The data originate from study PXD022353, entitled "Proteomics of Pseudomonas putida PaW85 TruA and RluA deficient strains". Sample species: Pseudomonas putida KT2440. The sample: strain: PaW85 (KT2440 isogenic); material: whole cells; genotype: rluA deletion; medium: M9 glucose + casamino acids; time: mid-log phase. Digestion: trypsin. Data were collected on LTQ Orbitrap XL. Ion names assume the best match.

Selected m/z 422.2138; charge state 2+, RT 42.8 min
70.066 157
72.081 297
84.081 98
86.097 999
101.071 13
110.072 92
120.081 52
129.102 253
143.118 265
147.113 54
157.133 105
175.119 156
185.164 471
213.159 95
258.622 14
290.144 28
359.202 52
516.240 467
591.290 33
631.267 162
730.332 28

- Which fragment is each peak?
    175.12 y1 +R
  290.14 y2 +D
  516.24 y4 +PE
  258.62 y4²⁺
  631.27 y5 +D
  730.33 y6 +V
  213.16 b2 +IV
  185.16 a2
  70.07 imm. P
  72.08 imm. V
  86.10 imm. L/I

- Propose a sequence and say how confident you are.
  IVDPEDR (prob. 0.99)